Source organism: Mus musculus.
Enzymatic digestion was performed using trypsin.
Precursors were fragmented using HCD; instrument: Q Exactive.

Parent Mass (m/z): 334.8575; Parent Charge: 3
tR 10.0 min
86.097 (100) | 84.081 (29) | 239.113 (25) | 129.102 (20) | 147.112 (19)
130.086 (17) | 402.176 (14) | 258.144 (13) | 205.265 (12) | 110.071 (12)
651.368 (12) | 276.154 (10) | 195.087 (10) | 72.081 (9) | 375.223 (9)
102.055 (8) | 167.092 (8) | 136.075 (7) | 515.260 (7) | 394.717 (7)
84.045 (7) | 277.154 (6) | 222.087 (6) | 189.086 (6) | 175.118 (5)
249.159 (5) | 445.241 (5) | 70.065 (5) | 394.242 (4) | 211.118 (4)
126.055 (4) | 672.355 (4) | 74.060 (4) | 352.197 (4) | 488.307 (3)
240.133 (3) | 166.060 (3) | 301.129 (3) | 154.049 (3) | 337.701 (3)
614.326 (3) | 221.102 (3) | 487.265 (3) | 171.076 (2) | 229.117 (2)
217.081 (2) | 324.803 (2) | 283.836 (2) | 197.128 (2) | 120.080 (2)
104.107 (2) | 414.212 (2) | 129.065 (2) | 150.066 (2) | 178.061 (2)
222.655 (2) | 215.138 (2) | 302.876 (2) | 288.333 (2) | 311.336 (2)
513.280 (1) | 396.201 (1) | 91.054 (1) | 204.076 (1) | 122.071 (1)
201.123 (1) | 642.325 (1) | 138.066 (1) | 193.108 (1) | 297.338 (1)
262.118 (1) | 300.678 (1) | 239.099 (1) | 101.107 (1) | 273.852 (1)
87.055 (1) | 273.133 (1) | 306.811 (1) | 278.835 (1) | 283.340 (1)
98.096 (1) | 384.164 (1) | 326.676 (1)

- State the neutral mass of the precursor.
  That works out to 1001.551 Da: (m/z − 1.00728) × 3.

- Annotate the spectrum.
  72.081 → V immonium
74.060 → y1++
84.045 → E-H2O immonium
84.081 → K-NH3 immonium
86.097 → L/I immonium
101.107 → K immonium
102.055 → E immonium
110.071 → H immonium
129.102 → y1-H2O
130.086 → y1-NH3
136.075 → Y immonium
147.112 → y1
197.128 → b2-H2O
201.123 → internal VE-CO
211.118 → internal TH-CO
215.138 → b2
221.102 → internal TH-H2O
229.117 → internal VE
239.113 → internal TH
249.159 → internal YI-CO
258.144 → y2-H2O
273.133 → internal HY-CO
276.154 → y2
277.154 → internal YI
301.129 → internal HY
352.197 → b3
375.223 → y3
384.164 → internal THY-H2O
394.717 → y6++
402.176 → internal THY
414.212 → internal HYI
445.241 → y7++
487.265 → a4
488.307 → y4
513.280 → internal HYIV
515.260 → b4
651.368 → y5

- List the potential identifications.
  ITHYIVEK (secure)

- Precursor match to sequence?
  The calculated m/z is 334.8588, so the error is -3.9 ppm.

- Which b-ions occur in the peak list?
  b2, b3 and b4.

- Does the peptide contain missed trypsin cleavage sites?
  No site was missed.